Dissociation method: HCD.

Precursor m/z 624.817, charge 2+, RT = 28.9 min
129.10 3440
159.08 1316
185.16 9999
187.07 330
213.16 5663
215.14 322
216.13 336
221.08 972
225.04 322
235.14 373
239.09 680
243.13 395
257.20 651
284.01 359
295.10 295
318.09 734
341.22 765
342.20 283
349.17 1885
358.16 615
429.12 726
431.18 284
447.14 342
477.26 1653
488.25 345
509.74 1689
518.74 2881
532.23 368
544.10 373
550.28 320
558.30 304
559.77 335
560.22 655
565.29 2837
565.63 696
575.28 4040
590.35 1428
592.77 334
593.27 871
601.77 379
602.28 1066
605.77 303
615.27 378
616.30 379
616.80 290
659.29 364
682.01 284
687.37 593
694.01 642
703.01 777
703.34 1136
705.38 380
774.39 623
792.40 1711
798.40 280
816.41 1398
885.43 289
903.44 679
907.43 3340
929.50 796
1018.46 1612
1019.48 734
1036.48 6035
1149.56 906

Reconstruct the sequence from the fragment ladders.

Precursor m/z 624.817 at 2+ works out to 1247.619 Da neutral mass.

y series, reading in from the C-terminus, initial value water plus a proton (19.018):
y2 221.08: +202.06 = a gap that may be A + M, or D + S (this step gives no order)
y3 349.17: +128.09 = K
y4 477.26: +128.09 = K
y5 590.35: +113.09 = L/I
y6 705.38: +115.03 = D
y7 792.40: +87.02 = S
y8 907.43: +115.03 = D
y9 1036.48: +129.05 = E
y10 1149.56: +113.08 = L/I
MH+ minus the last y ion: 99.07 = V

b series | from N-terminus | start H+ (1.007):
b2 213.16: +212.15 = a gap that may be L/I + V (this step gives no order)
b3 342.20: +129.04 = E
b? 659.29: +317.09 = an unresolved gap

What the steps support is VLEDSDLKK[202.06 Da]; they leave the rest open. Leu and Ile weigh the same, so both are written L.

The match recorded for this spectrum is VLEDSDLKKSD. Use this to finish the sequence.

- SD: calculated 202.059, observed 202.06
Whole peptide: calculated 1247.625 Da, measured 1247.619.

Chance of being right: 99%
Annotated peaks: 185.16 [a(2)]; 213.16 [b(2)]; 215.14 [int LE-CO]; 216.13 [int KS]; 221.08 [y(2)]; 243.13 [int LE]; 257.20 [int KK]; 318.09 [int DSD]; 342.20 [b(3)]; 349.17 [y(3)]; 358.16 [int LED]; 431.18 [int DSDL]; 447.14 [int EDSD]; 477.26 [y(4)]; 509.74 [y(9)-H2O²⁺]; 518.74 [y(9)²⁺]; 558.30 [b(10)²⁺]; 575.28 [y(10)²⁺]; 590.35 [y(5)]; 616.30 [parent-NH3²⁺]; 659.29 [b(6)]; 687.37 [y(6)-H2O]; 705.38 [y(6)]; 774.39 [y(7)-H2O]; 792.40 [y(7)]; 907.43 [y(8)]; 1018.46 [y(9)-H2O]; 1036.48 [y(9)]; 1149.56 [y(10)]